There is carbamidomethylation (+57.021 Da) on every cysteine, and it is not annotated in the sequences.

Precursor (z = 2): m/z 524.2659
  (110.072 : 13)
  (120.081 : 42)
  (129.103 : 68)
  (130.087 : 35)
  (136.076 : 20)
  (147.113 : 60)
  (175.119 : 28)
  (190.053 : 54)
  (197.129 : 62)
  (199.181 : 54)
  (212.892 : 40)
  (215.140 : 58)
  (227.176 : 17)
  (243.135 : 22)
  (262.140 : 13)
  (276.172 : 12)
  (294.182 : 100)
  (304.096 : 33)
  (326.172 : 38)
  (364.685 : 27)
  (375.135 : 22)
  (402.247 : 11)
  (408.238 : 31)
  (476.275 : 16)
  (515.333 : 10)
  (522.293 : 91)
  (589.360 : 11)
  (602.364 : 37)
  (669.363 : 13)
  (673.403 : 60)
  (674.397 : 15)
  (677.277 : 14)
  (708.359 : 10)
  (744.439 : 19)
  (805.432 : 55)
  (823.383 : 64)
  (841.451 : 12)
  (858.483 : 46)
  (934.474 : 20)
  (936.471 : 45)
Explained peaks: 175.12 y1 | 190.05 b1 | 304.10 b2 | 375.14 b3 | 402.25 y3 | 515.33 y4 | 602.36 y5 | 673.40 y6 | 744.44 y7 | 841.45 y8-NH3 | 858.48 y8
Peptide: [+42.0106]-M[+15.9949]NAASLVQR
Conf.: confident, 99%
Chemical formula: C42H74N14O15S
Mass error: -0.6 ppm
Intensity explained: 24%
Bond coverage: 7 of 8
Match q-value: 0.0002
Protein match: Transmembrane protein 256 (tmem256, Q568J8)
Protein positions: 1-9
Order taken from the database: V7-Q8

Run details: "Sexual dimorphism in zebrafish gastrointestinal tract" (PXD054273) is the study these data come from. The sample material stems from Danio rerio. GI tract homogenized in 1% SDS with sonication; proteins run ~2 cm into 12% SDS-PAGE, in-gel reduction, alkylation and trypsin digestion; peptides extracted with formic acid/acetonitrile; label-free LC-MS/MS on Q Exactive HF. Experimental condition: material: gastrointestinal tract. The proteins underwent trypsin digestion. The mass spectrometer used was Q Exactive HF, with HCD as the fragmentation method.